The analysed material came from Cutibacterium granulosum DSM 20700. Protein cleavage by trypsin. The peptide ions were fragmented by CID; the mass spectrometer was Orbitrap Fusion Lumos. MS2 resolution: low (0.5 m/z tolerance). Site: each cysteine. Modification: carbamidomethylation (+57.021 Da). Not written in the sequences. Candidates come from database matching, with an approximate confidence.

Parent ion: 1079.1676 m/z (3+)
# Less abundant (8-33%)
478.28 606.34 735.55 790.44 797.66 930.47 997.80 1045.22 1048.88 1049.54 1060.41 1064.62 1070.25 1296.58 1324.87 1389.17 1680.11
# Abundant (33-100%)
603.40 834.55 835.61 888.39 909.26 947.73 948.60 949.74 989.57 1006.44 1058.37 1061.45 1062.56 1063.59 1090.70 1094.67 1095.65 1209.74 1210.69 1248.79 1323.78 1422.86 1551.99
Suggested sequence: MNVDTDTQYAFSRPVVDHVM[+15.9949]TNYSGMLK
Match confidence: low
Alternatives: MNVDTDTQYAFSRPVVDHVMTNYSGM[+15.9949]LK [very low]
The fragments leave the site open.
Explained peaks under the best match: [(930.47, "b24+++"), (997.80, "y26+++"), (1048.88, "y18++"), (1060.41, "y9"), (1296.58, "y11")]